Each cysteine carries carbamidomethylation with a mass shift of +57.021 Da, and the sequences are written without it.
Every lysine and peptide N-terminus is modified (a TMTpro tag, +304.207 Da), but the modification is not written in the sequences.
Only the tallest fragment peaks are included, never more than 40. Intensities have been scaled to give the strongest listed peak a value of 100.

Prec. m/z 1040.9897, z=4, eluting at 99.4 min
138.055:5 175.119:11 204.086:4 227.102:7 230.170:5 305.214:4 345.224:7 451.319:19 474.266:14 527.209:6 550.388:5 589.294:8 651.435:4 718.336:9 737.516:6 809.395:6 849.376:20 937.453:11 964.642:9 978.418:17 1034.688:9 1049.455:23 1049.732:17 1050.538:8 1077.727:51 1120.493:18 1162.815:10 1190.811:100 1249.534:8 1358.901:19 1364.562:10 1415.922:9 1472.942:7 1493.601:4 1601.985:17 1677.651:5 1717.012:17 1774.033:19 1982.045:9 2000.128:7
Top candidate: KLGGLLPAGGEN[+0.9840]GPEATDVS[+79.9663]DEDEAAEMEDEAVR [good, 90%]
Modifications: deamidation on N12 and phosphorylation on S20
Formula: C158[13C]14H277N40[15N]4O70PS
Theoretical neutral mass: 4159.9278 Da
Protein: 1-phosphatidylinositol 4,5-bisphosphate phosphodiesterase delta-1 (Plcd1, Q8R3B1)
Position in protein: 441-474
Species: Mus musculus
Order not shown by the fragments: L2-G4, P7-A8, P14-E15, A16-D21, A32-V33
Assignments:
175.119,y1+
227.102,internal-PE
305.214,cleaved tag
345.224,y3+
474.266,y4+
527.209,internal-PAGGEN[+0.9840]
589.294,y5+
718.336,y6+
737.516,b1+
849.376,y7+
964.642,b4+
978.418,y8+
1049.455,y9+
1049.732,a5+
1077.727,b5+
1120.493,y10+
1162.815,a6+
1190.811,b6+
1249.534,y11+
1358.901,b8+
1364.562,y12+
1415.922,b9+
1472.942,b10+
1493.601,y13+
1601.985,b11+
1677.651,y15-H3PO4+
1717.012,b12+
1774.033,b13+
2000.128,b15+

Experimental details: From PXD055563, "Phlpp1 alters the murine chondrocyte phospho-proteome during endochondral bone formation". Sample source (organism): Mus musculus. Recorded for this sample: material: chondrocytes; extract: phosphopeptide enriched (Fe-NTA); fraction: 02. For digestion, trypsin was used. The mass spectrometer was Orbitrap Fusion Lumos.